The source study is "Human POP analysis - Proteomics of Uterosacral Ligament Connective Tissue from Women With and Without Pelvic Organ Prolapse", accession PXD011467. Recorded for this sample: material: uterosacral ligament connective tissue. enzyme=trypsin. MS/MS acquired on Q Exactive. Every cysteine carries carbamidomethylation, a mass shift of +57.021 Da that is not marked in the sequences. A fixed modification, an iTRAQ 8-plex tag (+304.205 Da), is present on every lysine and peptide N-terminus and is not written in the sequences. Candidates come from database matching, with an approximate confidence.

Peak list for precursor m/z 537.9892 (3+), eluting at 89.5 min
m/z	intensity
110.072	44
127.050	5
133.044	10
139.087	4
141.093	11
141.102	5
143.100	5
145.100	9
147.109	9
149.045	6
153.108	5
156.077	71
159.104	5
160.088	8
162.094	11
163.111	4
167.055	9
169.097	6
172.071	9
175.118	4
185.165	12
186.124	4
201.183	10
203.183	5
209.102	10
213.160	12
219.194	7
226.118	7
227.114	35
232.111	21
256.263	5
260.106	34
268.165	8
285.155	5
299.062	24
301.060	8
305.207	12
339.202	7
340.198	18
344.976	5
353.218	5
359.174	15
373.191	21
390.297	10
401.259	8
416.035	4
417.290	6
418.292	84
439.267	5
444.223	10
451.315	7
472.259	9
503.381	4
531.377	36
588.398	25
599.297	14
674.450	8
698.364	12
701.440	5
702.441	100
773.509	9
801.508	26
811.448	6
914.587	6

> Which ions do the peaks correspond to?
156.08 -> y1; 227.11 -> y2; 340.20 -> y3; 439.27 -> y4; 599.30 -> y5; 698.36 -> y6; 811.45 -> y7; 418.29 -> b1; 531.38 -> b2; 588.40 -> b3; 702.44 -> b4; 801.51 -> b5; 914.59 -> b6; 209.10 -> y2-H2O; 390.30 -> a1; 503.38 -> a2; 674.45 -> a4; 172.07 -> internal GN; 185.17 -> internal VL-CO; 213.16 -> internal VL; 232.11 -> internal VC-CO; 260.11 -> internal VC; 285.16 -> internal LGN; 359.17 -> internal VCV; 373.19 -> internal LVC; 472.26 -> internal VLVC; 110.07 -> Imm-H; 133.04 -> Imm-C(cam)

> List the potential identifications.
{"LLGNVLVCVLAH": 0.99}

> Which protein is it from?
Hemoglobin subunit beta (HBB, P68871), residues 106 to 117.